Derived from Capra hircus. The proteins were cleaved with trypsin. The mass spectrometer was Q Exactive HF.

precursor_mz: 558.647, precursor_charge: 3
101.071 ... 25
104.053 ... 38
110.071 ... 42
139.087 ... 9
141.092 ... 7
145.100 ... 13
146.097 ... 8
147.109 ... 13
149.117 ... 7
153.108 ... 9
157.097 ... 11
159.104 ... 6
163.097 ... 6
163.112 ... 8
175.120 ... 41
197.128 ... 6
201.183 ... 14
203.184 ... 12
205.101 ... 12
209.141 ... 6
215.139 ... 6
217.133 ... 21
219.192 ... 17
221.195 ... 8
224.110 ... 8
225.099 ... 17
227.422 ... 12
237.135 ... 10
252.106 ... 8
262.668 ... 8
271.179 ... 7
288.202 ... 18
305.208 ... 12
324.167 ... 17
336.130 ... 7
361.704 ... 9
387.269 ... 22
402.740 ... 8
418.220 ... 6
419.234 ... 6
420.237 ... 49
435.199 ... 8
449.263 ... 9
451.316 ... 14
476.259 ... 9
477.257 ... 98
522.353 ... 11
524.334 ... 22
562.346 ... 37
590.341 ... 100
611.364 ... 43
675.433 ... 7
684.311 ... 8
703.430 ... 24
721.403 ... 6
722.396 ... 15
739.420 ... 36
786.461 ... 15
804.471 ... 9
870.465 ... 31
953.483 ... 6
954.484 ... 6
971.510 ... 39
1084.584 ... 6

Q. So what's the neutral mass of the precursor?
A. Neutral mass: 1672.919 Da; formula: (m/z − 1.00728) × 3.

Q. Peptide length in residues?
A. Residue count: 12.

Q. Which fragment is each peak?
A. y(1) = 175.120, y(2) = 288.202, y(3) = 387.269, y(4) = 524.334, y(4)(2+) = 262.668, y(5) = 611.364, y(6) = 739.420, y(7) = 870.465, y(8) = 971.510, y(9) = 1084.584, b(1) = 420.237, b(2) = 477.257, b(3) = 590.341, b(4) = 703.430, b(5) = 804.471, y(2)-NH3 = 271.179, y(6)-H2O = 721.403, y(6)-NH3 = 722.396, y(6)-NH3(2+) = 361.704, y(8)-H2O = 953.483, y(8)-NH3 = 954.484, b(5)-H2O = 786.461, a(2) = 449.263, a(3) = 562.346, a(4) = 675.433, internal IT-H2O = 197.128, internal HV-CO = 209.141, internal IT = 215.139, internal SH = 225.099, internal HV = 237.135, internal SHV = 324.167, Q immonium = 101.071, M immonium = 104.053, H immonium = 110.071

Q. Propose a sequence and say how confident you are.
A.
- [+304.2054]-N[+0.9840]GLITMQSHVIR: high

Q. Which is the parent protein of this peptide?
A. Ral transcription factor IIIC subunit 1 (GTF3C1, A0A452EEL0), residues 219 to 230 (shared; other genes: 5).

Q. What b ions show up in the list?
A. b1, b2, b3, b4 and b5.